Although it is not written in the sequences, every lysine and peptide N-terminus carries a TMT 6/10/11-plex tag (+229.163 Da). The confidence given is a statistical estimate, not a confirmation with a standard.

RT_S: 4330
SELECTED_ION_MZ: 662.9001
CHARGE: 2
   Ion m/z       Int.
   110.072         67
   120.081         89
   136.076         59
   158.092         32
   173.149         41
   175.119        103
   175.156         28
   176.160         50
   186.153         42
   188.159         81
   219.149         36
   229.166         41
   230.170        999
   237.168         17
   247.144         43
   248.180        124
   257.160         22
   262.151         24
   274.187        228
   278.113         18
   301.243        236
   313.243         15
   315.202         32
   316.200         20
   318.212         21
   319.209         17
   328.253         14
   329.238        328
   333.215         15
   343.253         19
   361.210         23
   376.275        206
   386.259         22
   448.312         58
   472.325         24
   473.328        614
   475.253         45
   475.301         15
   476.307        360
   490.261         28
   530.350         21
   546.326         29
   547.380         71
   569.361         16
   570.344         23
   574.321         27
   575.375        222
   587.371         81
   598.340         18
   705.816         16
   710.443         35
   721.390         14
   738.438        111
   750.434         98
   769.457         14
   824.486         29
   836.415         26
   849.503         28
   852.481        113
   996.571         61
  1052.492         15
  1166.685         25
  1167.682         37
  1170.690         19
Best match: VFVYNPK (very strong, 99%)
Mods: only the fixed ones
Formula: C59[13C]8H103N11[15N]2O14
Calculated monoisotopic mass: 1323.7957 Da
Bond coverage: 6 of 6
Protein: Kelch-like protein 41 (KLHL41, F6W4S0)
Protein positions: 489-495
Protein's organism: Equus caballus
Neutral mass: 1323.786 Da
Matched peaks: 376.275 y1, 473.328 y2, 587.371 y3, 750.434 y4, 849.503 y5, 996.571 y6, 329.238 b1, 476.307 b2, 575.375 b3, 738.438 b4, 852.481 b5, 569.361 y3-H2O, 570.344 y3-NH3, 301.243 a1, 448.312 a2, 547.380 a3, 710.443 a4, 824.486 a5, 219.149 int FV-CO, 247.144 int FV, 278.113 int YN, 120.081 Imm-F, 136.076 Imm-Y, 230.170 whole tag

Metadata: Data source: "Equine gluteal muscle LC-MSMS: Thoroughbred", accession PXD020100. The origin of the sample is Equus caballus. Recorded for this sample: strain: Thoroughbred; material: gluteus medius muscle; mixed groups: 5 RER-susceptible and 5 control horses in one TMT11 multiplex. Digestion of the proteins employed trypsin. The instrument was Q Exactive HF.